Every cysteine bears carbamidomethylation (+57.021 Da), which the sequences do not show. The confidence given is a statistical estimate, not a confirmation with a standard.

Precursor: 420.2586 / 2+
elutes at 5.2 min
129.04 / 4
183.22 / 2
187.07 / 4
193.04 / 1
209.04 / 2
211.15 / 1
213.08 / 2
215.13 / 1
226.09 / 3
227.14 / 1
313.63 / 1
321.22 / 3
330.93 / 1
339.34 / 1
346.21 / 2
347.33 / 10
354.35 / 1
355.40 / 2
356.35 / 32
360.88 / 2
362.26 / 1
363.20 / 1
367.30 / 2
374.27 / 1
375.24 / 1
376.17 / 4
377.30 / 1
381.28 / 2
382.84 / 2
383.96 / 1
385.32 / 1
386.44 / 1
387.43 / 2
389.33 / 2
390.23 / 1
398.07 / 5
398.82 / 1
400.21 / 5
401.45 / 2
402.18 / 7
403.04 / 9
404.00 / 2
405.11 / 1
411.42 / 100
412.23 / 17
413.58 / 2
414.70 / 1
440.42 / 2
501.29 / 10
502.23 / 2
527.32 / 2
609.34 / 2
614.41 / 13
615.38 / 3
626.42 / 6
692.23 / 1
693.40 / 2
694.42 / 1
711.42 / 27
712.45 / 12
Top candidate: KPLTPRQ
Confidence: 98%
Modifications: none
Mass error: +0.2 ppm
Cleavages seen: 4 of 6
Protein: ATP-dependent protease ATPase subunit ClpY (clpY, P39778)
Protein's organism: Bacillus subtilis
Peptide ends: one end was not made by the enzyme
Residues whose order the peaks leave open: P5-Q7
Fragment assignments:
129.04 / 4 <y1-H2O>
183.22 / 2 <n/a>
187.07 / 4 <n/a>
193.04 / 1 <n/a>
209.04 / 2 <b2-NH3>
211.15 / 1 <n/a>
213.08 / 2 <n/a>
215.13 / 1 <n/a>
226.09 / 3 <b2>
227.14 / 1 <n/a>
313.63 / 1 <n/a>
321.22 / 3 <b3-H2O>
330.93 / 1 <n/a>
339.34 / 1 <n/a>
346.21 / 2 <n/a>
347.33 / 10 <b6^2+ or y6-H2O^2+>
354.35 / 1 <n/a>
355.40 / 2 <n/a>
356.35 / 32 <y6^2+>
360.88 / 2 <n/a>
362.26 / 1 <n/a>
363.20 / 1 <n/a>
367.30 / 2 <n/a>
374.27 / 1 <n/a>
375.24 / 1 <n/a>
376.17 / 4 <n/a>
377.30 / 1 <n/a>
381.28 / 2 <n/a>
382.84 / 2 <n/a>
383.96 / 1 <n/a>
385.32 / 1 <n/a>
386.44 / 1 <n/a>
387.43 / 2 <n/a>
389.33 / 2 <n/a>
390.23 / 1 <n/a>
398.07 / 5 <n/a>
398.82 / 1 <n/a>
400.21 / 5 <y3>
401.45 / 2 <n/a>
402.18 / 7 <n/a>
403.04 / 9 <n/a>
404.00 / 2 <n/a>
405.11 / 1 <n/a>
411.42 / 100 <precursor-H2O^2+>
412.23 / 17 <n/a>
413.58 / 2 <n/a>
414.70 / 1 <n/a>
440.42 / 2 <n/a>
501.29 / 10 <y4>
502.23 / 2 <y4 isotope>
527.32 / 2 <n/a>
609.34 / 2 <n/a>
614.41 / 13 <y5>
615.38 / 3 <y5 isotope>
626.42 / 6 <n/a>
692.23 / 1 <n/a>
693.40 / 2 <n/a>
694.42 / 1 <n/a>
711.42 / 27 <y6>
712.45 / 12 <y6 isotope>

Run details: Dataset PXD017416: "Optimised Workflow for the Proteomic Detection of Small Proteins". Origin (species): Bacillus subtilis subsp. subtilis str. 168. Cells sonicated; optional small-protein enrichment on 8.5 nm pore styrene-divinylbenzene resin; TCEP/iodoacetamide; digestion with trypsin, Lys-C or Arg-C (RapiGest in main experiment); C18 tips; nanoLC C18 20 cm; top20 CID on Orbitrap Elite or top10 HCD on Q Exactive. Enzyme: trypsin. The spectra were recorded with CID fragmentation. Low-resolution MS/MS; allow 0.5 m/z on fragment masses.